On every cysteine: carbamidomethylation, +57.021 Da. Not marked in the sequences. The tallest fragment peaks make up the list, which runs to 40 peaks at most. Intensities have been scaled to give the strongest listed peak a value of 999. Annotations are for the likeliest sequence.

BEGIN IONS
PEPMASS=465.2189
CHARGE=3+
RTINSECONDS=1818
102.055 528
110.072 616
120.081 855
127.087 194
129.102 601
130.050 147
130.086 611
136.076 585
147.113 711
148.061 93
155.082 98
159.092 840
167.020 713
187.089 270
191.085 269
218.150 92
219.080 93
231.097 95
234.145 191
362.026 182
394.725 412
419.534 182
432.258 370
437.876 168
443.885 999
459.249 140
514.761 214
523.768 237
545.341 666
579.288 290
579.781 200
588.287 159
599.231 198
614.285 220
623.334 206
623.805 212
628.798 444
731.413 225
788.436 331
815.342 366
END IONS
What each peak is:
  102.055 E immonium
  129.102 y1-18
  130.086 y1-17
  147.113 y1
  155.082 b2-64
  159.092 W immonium
  191.085 a2
  219.080 b2
  394.725 y6^2+
  432.258 y3
  443.885 parent-64^3+
  459.249 y7^2+
  514.761 y8-18^2+
  523.768 y8^2+
  545.341 y4
  579.288 y9-18^2+
  579.781 y9-17^2+
  588.287 y9^2+
  599.231 b6-64
  623.805 y10^2+
  731.413 y5
  788.436 y6
Candidate: M[Oxidation]AEEEGWIREK (near certain, 99%)
Modified residues: oxidation on M1
Molecular formula: C59H92N16O21S
Calculated monoisotopic mass: 1392.6344 Da

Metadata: The sample was taken from Homo sapiens. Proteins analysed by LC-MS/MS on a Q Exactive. Fragmentation method: HCD.